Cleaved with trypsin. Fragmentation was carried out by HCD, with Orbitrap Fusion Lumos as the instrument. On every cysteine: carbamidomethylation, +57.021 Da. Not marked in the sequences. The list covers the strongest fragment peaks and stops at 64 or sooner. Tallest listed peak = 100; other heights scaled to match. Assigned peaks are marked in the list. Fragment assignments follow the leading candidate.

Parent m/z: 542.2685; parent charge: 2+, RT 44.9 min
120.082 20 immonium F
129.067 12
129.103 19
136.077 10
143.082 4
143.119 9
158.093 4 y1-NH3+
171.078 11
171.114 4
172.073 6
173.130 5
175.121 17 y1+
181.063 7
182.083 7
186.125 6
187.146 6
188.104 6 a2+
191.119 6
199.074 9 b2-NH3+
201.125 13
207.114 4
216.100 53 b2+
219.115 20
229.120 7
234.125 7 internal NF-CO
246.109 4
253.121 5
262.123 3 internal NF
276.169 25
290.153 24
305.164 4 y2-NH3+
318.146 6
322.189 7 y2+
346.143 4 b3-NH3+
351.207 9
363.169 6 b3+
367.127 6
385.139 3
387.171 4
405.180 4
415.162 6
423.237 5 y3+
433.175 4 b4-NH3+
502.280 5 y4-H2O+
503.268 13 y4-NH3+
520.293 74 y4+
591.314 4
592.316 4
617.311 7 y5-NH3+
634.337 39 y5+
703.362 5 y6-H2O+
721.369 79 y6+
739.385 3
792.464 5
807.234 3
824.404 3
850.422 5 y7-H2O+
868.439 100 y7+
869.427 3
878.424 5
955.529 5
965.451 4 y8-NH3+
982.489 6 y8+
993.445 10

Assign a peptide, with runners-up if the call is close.
1) TNFSNPTFR (confident)

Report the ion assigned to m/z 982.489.
m/z: 982.489 | Ion: y8+ | Description: the last 8 residues (NFSNPTFR), charge 1+

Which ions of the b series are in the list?
b2 and b3.

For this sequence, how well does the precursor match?
Taking 542.2645 as the calculated m/z, the error equals +7.3 ppm.